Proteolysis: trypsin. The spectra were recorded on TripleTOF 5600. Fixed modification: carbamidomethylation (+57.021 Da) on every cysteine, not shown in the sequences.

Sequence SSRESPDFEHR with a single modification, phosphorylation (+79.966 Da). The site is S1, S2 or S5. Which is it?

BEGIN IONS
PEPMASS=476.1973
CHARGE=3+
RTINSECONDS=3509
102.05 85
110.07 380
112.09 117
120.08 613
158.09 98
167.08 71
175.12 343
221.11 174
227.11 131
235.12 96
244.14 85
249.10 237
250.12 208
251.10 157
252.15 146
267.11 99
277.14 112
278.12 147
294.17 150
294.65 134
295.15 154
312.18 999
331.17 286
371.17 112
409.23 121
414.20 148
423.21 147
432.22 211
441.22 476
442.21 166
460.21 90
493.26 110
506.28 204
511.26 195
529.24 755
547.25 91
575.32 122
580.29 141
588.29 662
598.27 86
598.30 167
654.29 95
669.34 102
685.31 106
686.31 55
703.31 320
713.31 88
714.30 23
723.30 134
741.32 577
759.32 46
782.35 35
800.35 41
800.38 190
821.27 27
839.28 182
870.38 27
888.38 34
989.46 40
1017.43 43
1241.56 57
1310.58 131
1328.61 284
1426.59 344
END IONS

With the modification on S5 there is a fit to b_3 at 331.17 and b_4 at 460.21; with it on S2 there is not. There is a fit between b_3 at 331.17 and b_4 at 460.21 and S5, and none between b_3 at 331.17 and b_4 at 460.21 and S1. S5 is the site: SSRES(ph)PDFEHR.

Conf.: 95%
Matched peaks: immonium E at 102.05; immonium H at 110.07; immonium R-NH3 at 112.09; immonium F at 120.08; y_1-NH3 at 158.09; y_1 at 175.12; internal-SR at 244.14; internal-EH-H2O at 249.10; internal-EH at 267.11; y_4++ at 294.65; y_2-NH3 at 295.15; y_2 at 312.18; b_3 at 331.17; b_7-H3PO4++ at 371.17; y_3-H2O at 423.21; a_4 at 432.22; y_3 at 441.22; b_4-H2O at 442.21; b_4 at 460.21; b_5-H3PO4 at 529.24; y_4 at 588.29; y_5 at 703.31; b_7-H3PO4 at 741.32; y_6-H2O at 782.35; b_7 at 839.28; b_8-H3PO4 at 888.38; b_9-H3PO4 at 1017.43; y_10-H3PO4 at 1241.56